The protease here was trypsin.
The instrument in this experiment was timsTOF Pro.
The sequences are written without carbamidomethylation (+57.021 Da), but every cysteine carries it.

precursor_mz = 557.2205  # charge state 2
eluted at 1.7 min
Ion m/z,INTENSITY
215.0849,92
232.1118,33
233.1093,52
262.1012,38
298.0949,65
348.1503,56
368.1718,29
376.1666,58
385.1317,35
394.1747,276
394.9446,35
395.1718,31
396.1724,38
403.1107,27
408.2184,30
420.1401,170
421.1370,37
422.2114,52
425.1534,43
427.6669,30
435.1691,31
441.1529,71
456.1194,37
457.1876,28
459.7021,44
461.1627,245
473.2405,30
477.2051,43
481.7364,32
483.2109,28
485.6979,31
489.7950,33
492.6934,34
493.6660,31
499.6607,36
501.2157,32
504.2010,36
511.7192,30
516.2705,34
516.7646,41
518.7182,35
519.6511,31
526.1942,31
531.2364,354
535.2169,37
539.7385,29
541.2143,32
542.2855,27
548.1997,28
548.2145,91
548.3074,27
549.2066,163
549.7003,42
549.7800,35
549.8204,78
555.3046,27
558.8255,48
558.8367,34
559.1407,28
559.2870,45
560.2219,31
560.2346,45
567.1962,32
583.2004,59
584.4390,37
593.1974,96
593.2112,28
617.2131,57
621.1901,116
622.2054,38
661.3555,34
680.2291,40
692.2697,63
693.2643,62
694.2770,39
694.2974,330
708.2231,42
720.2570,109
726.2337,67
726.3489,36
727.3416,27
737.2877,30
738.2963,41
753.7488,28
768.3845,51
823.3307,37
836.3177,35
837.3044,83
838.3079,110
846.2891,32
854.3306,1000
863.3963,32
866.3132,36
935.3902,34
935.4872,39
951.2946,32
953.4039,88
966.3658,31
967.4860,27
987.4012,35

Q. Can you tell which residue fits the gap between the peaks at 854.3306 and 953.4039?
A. The spacing comes out at 99.0733. That corresponds to valine (V), residue mass 99.0684.

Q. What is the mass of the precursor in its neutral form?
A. It is 1112.426 Da, since (m/z − 1.00728) × 2 gives that value.

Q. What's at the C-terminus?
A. Residue: lysine (K).

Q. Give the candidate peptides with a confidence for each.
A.
* CVCYHCSK | almost certain, 99%

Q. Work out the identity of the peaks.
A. a2 (232.1118), int(HC) (298.0949), y3-18 (376.1666), int(HCS) (385.1317), y3 (394.1747), b3 (420.1401), y6^2 (427.6669), int(CYH) (461.1627), y7^2 (477.2051), y4 (531.2364), prec-18^2 (548.2145), b4 (583.2004), int(CYHC) (621.1901), a5 (692.2697), y5 (694.2974), b5 (720.2570), y6-18 (836.3177), y6-17 (837.3044), y6 (854.3306), y7-18 (935.3902), y7 (953.4039)

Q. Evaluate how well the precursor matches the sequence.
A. The error is +5.6 ppm relative to the theoretical m/z of 557.2174.

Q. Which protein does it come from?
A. DNA-directed RNA polymerase subunit (JYZ213_LOCUS14774, A0A819DX15, Adineta steineri), residues 109 to 116; it is shared, with other genes numbering 3.

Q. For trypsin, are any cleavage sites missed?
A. Count: 0.